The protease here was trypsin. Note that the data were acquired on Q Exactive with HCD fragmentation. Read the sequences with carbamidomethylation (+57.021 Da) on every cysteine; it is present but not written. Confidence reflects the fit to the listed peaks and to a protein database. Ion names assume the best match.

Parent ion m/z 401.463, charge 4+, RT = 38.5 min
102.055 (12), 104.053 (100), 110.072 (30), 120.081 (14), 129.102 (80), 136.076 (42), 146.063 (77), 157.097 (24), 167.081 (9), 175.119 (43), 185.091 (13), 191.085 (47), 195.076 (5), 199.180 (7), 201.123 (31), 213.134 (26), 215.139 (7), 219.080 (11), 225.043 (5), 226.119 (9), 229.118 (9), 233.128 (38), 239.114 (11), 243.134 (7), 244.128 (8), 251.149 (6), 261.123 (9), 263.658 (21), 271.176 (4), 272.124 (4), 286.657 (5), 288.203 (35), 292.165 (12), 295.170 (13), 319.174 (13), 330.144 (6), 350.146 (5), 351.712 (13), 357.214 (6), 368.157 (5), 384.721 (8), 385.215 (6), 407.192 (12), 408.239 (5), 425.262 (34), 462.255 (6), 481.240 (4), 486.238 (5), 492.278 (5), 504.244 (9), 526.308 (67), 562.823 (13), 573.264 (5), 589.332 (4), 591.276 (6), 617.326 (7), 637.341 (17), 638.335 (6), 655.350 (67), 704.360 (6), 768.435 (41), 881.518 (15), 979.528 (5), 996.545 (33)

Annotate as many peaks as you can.
175.119: y1+ +R, 288.203: y2+ +L, 425.262: y3+ +H, 213.134: y3++, 526.308: y4+ +T, 263.658: y4++, 655.350: y5+ +E, 768.435: y6+ +L, 384.721: y6++, 881.518: y7+ +I, 996.545: y8+ +D, 562.823: y9++ +K, 462.255: y11+++ +PY, 219.080: b2+ +MS, 271.176: y2-NH3+, 408.239: y3-NH3+, 637.341: y5-H2O+, 319.174: y5-H2O++, 191.085: a2+, 157.097: int SP-CO, 167.081: int SP-H2O, 185.091: int SP, 201.123: int DI-CO, 215.139: int LE-CO, 229.118: int DI, 233.128: int PY-CO, 239.114: int TH, 243.134: int LE, 244.128: int KD, 251.149: int HL, 261.123: int PY, 292.165: int YK, 350.146: int ETH-H2O, 357.214: int KDI, 368.157: int ETH, 407.192: int YKD, 481.240: int LETH, 504.244: int PYKD, 617.326: int PYKDI, 102.055: immonium E, 104.053: immonium M, 110.072: immonium H, 136.076: immonium Y

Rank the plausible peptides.
MSPYKDILETHLR - 99%